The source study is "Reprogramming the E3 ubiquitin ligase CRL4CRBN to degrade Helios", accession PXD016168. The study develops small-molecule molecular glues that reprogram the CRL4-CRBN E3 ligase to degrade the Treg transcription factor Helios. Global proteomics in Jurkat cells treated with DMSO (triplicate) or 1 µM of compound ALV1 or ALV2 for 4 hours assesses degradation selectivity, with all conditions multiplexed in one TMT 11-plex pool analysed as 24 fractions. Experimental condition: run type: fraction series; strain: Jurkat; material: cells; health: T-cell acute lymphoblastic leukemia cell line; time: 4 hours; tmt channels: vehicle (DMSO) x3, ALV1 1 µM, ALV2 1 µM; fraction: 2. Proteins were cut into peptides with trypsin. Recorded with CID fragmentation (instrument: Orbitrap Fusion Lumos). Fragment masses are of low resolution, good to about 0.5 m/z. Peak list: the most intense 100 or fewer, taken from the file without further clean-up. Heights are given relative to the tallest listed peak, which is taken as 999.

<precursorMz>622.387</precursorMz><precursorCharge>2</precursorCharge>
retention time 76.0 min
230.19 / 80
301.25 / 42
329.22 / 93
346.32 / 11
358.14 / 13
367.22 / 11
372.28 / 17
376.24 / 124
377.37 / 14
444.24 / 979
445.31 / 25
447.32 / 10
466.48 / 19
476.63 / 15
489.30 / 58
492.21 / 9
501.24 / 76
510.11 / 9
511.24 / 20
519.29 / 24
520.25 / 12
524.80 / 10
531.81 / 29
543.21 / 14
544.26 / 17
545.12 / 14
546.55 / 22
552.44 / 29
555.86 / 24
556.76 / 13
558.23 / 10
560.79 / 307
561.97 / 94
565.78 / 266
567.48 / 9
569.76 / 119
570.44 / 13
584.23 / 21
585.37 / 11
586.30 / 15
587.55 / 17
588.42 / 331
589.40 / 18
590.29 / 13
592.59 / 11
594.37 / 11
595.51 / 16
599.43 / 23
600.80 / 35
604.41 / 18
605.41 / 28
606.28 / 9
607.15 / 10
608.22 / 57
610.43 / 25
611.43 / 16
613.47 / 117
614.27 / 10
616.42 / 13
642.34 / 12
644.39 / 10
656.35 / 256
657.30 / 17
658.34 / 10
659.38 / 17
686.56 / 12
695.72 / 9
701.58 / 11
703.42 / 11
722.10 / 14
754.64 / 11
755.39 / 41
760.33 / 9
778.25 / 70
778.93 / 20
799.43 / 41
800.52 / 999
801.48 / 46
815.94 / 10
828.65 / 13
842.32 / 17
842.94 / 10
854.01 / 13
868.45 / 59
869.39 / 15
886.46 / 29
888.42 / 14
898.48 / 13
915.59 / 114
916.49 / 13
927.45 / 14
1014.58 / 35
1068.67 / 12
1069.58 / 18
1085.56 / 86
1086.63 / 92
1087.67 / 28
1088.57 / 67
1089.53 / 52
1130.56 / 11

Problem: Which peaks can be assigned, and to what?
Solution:
| m/z | ion |
|---|---|
| 376.24 | y(1) |
| 489.30 | y(2) |
| 588.42 | y(3) |
| 800.52 | y(5) |
| 915.59 | y(6) |
| 329.22 | b(1) |
| 444.24 | b(2) |
| 656.35 | b(4) |
| 755.39 | b(5) |
| 868.45 | b(6) |
| 301.25 | a(1) |
| 613.47 | prec-H2O++ |
| 377.37 | y(1) isotope |
| 445.31 | b(2) isotope |
| 589.40 | y(3) isotope |
| 657.30 | b(4) isotope |
| 801.48 | y(5) isotope |
| 869.39 | b(6) isotope |
| 916.49 | y(6) isotope |

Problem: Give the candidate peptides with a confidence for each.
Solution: (+229.16)-VDPDVLK(+229.16) (99%)

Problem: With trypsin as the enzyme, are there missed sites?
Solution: Count: 0.

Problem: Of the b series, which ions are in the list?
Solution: b1, b2, b4, b5 and b6.